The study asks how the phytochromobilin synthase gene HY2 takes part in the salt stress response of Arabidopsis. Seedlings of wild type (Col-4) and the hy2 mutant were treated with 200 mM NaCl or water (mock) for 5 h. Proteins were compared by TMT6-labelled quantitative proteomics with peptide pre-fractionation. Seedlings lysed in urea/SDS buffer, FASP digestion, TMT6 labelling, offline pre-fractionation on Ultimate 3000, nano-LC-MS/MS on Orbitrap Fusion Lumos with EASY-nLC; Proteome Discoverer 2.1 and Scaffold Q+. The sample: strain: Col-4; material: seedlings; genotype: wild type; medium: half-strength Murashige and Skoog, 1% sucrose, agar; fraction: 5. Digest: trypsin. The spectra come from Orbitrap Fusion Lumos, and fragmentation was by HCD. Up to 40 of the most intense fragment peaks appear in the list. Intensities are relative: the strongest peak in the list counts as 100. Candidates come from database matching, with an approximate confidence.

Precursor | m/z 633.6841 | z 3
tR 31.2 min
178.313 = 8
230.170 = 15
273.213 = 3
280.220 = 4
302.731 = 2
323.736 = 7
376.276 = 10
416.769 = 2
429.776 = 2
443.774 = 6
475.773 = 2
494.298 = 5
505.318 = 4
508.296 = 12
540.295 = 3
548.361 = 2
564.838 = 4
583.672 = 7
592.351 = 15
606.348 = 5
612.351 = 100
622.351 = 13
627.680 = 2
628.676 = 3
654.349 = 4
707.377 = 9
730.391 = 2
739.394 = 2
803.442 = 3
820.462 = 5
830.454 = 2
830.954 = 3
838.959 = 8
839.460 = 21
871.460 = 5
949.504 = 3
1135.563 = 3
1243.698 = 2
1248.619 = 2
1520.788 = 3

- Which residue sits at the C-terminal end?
  Lysine (K)

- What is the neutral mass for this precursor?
  From (m/z − 1.00728) × 3 we get 1898.030 Da.

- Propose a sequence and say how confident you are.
  (+229.16)-K(+229.16)SM(+15.99)EELDSEK(+229.16)
Match probability: 0.99
Next best: nothing close

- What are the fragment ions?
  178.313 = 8 unknown
230.170 = 15 intact tag
273.213 = 3 unknown
280.220 = 4 unknown
302.731 = 2 unknown
323.736 = 7 unknown
376.276 = 10 y1
416.769 = 2 unknown
429.776 = 2 unknown
443.774 = 6 unknown
475.773 = 2 b4++
494.298 = 5 unknown
505.318 = 4 y2
508.296 = 12 unknown
540.295 = 3 b5++
548.361 = 2 unknown
564.838 = 4 unknown
583.672 = 7 unknown
592.351 = 15 y3
606.348 = 5 unknown
612.351 = 100 precursor-CH4SO+++
622.351 = 13 unknown
627.680 = 2 precursor-H2O+++
628.676 = 3 unknown
654.349 = 4 b7++
707.377 = 9 y4
730.391 = 2 unknown
739.394 = 2 unknown
803.442 = 3 y5-NH3
820.462 = 5 y5
830.454 = 2 unknown
830.954 = 3 unknown
838.959 = 8 unknown
839.460 = 21 unknown
871.460 = 5 unknown
949.504 = 3 y6
1135.563 = 3 unknown
1243.698 = 2 b7-CH4SO
1248.619 = 2 y9-CH4SO
1520.788 = 3 unknown

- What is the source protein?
  Ferredoxin--nitrite reductase, chloroplastic (NIR1, Q39161), residues 94 to 103 (other genes whose proteins hold it: 3).

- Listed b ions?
  b4, b5 and b7.

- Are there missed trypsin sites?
  The peptide has 1, after K1.